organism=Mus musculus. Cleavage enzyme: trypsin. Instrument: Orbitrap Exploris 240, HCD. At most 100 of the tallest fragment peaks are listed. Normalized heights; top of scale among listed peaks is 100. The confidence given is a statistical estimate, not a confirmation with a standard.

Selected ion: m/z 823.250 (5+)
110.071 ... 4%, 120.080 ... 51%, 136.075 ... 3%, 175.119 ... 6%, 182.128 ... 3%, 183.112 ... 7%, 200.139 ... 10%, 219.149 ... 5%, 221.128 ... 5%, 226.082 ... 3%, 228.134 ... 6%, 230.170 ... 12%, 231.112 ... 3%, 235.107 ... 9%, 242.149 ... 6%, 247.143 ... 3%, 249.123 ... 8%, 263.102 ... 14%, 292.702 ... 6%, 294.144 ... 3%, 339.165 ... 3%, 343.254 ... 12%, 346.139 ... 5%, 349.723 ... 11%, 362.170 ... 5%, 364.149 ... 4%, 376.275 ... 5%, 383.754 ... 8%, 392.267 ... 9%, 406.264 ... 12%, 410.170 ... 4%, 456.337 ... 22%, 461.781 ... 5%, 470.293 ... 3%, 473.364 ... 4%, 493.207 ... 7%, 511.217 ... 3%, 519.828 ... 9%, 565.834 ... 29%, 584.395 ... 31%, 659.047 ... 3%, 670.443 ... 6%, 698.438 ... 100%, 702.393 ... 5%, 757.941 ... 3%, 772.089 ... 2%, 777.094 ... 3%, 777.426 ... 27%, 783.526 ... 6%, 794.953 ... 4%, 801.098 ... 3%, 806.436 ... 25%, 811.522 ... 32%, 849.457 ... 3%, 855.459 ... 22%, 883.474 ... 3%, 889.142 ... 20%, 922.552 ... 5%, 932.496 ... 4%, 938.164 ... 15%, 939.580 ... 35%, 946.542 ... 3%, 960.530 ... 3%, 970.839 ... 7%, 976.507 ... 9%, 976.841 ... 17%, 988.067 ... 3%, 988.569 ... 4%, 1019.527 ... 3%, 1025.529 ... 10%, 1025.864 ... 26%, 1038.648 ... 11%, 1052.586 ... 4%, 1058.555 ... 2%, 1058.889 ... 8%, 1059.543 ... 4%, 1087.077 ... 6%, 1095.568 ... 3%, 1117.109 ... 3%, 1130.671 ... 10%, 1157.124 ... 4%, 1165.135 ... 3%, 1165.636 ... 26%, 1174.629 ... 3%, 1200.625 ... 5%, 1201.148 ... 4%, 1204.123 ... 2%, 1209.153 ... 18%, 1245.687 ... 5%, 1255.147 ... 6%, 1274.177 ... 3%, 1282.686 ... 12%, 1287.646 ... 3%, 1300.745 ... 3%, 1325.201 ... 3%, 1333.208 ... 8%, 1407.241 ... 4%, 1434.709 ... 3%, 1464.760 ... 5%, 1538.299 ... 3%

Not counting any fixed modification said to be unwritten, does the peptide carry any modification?
Yes. Modification(s): a TMT 6/10/11-plex tag on the N-terminus, a TMT 6/10/11-plex tag on K18 and a TMT 6/10/11-plex tag on K25.

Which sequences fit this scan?
(tmt)-ILQNIQVFDFTFSPEEMK(tmt)QLDALNK(tmt)NWR - 99%

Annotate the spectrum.
120.080 -> Imm-F; 175.119 -> y1; 200.139 -> internal-NI-CO; 219.149 -> internal-VF-CO; 221.128 -> internal-FT-CO; 228.134 -> internal-NI; 230.170 -> tag ion; 231.112 -> internal-FT-H2O; 235.107 -> internal-FS; 242.149 -> internal-LQ; 247.143 -> internal-VF; 249.123 -> internal-FT; 263.102 -> internal-FD; 343.254 -> b1; 346.139 -> internal-DFT-H2O; 362.170 -> internal-VFD; 364.149 -> internal-DFT; 410.170 -> internal-FDF; 456.337 -> b2; 511.217 -> internal-FDFT; 565.834 -> y7++; 584.395 -> b3; 659.047 -> y12+++; 670.443 -> a4; 698.438 -> b4; 777.426 -> y15+++; 783.526 -> a5; 806.436 -> y16+++; 811.522 -> b5; 855.459 -> y17+++; 889.142 -> y18+++; 922.552 -> y11++; 938.164 -> y19+++; 939.580 -> b6; 946.542 -> y5; 976.507 -> y20+++; 976.841 -> y20+++ iso1; 988.067 -> y12++; 988.569 -> y12++ iso1; 1025.529 -> y21+++; 1025.864 -> y21+++ iso1; 1038.648 -> b7; 1052.586 -> y13++; 1058.555 -> y22+++; 1058.889 -> y22+++ iso1; 1117.109 -> y14++; 1157.124 -> y15-NH3++; 1165.636 -> y15++; 1209.153 -> y16++; 1245.687 -> y8; 1274.177 -> y17-NH3++; 1282.686 -> y17++; 1300.745 -> b9; 1333.208 -> y18++